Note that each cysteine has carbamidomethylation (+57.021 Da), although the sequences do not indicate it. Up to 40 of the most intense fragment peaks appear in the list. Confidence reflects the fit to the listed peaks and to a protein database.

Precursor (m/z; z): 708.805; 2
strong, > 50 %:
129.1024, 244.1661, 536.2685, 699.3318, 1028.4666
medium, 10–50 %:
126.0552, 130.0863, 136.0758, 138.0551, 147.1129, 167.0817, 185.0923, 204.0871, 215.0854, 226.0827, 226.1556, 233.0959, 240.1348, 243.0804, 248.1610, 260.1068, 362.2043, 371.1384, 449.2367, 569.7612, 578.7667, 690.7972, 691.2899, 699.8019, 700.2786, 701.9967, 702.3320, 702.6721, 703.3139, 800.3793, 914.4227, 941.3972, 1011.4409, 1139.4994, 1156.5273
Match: EMQNNTYSSNTK - 99%
Modifications: none
Elemental formula: C56H89N17O24S
Backbone bonds with an ion: 10 of 11
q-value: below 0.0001
Fragment annotation:
y_1-H2O	129.1024
y_1-NH3	130.0863
imm(Y)	136.0758
y_1	147.1129
a_2	233.0959
b_2-H2O	243.0804
y_2	248.1610
int. MQ	260.1068
y_3	362.2043
b_3-H2O	371.1384
y_4	449.2367
y_5	536.2685
y_10-H2O++	569.7612
y_10++	578.7667
y_6	699.3318
precursor-H2O++	699.8019
b_6-H2O	700.2786
y_7	800.3793
y_8	914.4227
y_9-NH3	1011.4409
y_9	1028.4666
y_10-NH3	1139.4994
y_10	1156.5273

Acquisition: Source organism: Bombyx mori. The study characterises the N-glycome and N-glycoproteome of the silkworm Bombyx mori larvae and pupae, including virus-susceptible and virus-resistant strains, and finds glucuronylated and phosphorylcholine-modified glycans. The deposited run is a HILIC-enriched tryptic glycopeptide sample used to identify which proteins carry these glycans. Sample details: extract: HILIC glycopeptide enrichment, trypsin in-solution digest. Peptides were produced with trypsin as the protease. These are HCD spectra acquired on Q Exactive HF.